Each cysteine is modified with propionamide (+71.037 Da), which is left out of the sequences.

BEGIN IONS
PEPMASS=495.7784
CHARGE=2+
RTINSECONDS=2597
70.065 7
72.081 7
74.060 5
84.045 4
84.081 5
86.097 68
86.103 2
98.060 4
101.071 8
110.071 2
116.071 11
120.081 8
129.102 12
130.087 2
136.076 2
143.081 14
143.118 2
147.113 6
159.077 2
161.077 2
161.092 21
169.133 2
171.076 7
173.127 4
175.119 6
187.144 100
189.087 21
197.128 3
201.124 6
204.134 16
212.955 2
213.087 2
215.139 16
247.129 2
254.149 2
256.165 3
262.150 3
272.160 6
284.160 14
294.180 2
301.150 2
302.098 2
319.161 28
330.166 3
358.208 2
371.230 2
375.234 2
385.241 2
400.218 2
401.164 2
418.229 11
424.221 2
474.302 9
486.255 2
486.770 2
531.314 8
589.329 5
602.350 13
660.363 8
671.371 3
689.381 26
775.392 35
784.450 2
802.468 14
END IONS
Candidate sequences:
#1 TISVATVDGK 99%
Elemental formula: C42H75N11O16; Calculated monoisotopic mass: 989.5393 Da; Bonds covered: 6 of 9; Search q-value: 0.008; Protein match: Low-density lipoprotein receptor-related protein 8 (LRP8, F6PYA5); Protein positions: 514-523; Order taken from the database: T1-I2, V4-T6
Ion assignments: 187.144 a2 | 86.097 imm(L/I) | 319.161 y3 | 689.381 y7 | 215.139 b2 | 204.134 y2 | 284.160 b3-H2O | 129.102 y1-H2O | 418.229 y4 | 72.081 imm(V) | 272.160 int(VAT) | 201.124 int(IS) | 147.113 y1 | 74.060 a1 | 84.081 imm(K-NH3) | 173.127 int(IS-CO) | 671.371 y7-H2O | 197.128 b2-H2O | 254.149 int(VAT-H2O) | 371.230 int(ISVA) | 486.770 precursor-H2O 2+ | 130.087 y1-NH3 | 400.218 y4-H2O | 301.150 y3-H2O
Probable co-eluting peptide: TIDADVLSR (2+), giving 175.119 y1 | 262.150 y2 | 330.166 b3 | 375.234 y3 | 474.302 y4 | 589.329 y5 | 660.363 y6 | 775.392 y7

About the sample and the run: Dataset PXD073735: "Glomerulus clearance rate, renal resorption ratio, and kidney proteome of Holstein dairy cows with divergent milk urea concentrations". This sample is of Bos taurus origin. Recorded for this sample: strain: German Holstein; material: kidney cortex and medulla; medium: total mixed ration, 15% crude protein. Proteolysis: trypsin. Data acquired on Q Exactive HF.